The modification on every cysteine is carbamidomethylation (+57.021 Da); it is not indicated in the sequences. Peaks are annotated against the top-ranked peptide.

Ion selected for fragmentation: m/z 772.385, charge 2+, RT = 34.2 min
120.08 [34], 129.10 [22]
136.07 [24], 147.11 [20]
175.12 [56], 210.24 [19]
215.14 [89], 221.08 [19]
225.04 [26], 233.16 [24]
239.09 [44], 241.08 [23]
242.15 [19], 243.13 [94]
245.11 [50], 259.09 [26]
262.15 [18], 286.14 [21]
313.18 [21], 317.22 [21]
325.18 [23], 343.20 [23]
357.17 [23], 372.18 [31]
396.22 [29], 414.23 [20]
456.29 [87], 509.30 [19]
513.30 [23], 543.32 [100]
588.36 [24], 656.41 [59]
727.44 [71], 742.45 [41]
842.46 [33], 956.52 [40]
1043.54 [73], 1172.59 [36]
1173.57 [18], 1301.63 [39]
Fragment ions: 175.12 y1, 456.29 y4, 543.32 y5, 656.41 y6, 727.44 y7, 842.46 y8, 956.52 y9, 1043.54 y10, 1172.59 y11, 1301.63 y12, 243.13 b2, 372.18 b3, 215.14 a2, 241.08 int(EE-H2O), 259.09 int(EE)
Top candidate: LEEESNDALSPAIR
Conf.: 0.99
Molecular formula: C64H106N18O26
Monoisotopic mass: 1542.7526 Da
Bonds covered: 10 of 13
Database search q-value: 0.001
Precursor neutral mass: 1542.755 Da
Peptide ends: one end was not made by the enzyme
Order taken from the database: L1-E2, P11-I13

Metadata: The sample was digested using trypsin. Spectrometer: Q Exactive HF-X.